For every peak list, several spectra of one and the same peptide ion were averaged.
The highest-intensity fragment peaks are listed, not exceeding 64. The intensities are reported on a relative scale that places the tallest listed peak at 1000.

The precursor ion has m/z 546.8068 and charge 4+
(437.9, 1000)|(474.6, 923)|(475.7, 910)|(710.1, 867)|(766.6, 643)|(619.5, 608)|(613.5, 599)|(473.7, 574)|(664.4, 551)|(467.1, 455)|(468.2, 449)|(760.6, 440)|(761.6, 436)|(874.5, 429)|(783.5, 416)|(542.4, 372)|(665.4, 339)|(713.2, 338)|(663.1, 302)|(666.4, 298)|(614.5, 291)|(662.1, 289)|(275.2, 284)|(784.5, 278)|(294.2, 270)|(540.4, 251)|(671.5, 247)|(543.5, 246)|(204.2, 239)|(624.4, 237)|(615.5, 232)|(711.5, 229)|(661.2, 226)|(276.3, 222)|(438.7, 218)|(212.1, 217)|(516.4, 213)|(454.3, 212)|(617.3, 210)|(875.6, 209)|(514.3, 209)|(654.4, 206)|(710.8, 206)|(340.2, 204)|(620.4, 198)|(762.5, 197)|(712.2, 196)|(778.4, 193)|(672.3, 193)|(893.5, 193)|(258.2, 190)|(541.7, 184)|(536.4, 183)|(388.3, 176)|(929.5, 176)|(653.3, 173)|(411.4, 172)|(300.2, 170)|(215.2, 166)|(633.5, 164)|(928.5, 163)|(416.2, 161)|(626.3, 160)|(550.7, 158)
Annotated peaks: 204.2 (y2); 275.2 (y3); 388.3 (y4); 624.4 (y6); 540.4 (y11^2); 710.1 (y15^2); 473.7 (y15^3); 783.5 (y16^2); 619.5 (b6); 766.6 (b7); 258.2 (y3-17); 542.4 (precursor-18^4); 620.4 (b6 M+1)
Call: KL[Label:13C(6)]NSAVFPGGQGGPLMHVIAGK (fairly high)
Elemental formula: C92[13C]6H160N28O26S
Calculated monoisotopic mass: 2183.1981 Da
Taxon: Escherichia coli

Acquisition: The sample was obtained from Escherichia coli. The fragments were produced by HCD. Expect fragment mass errors of up to 0.5 m/z.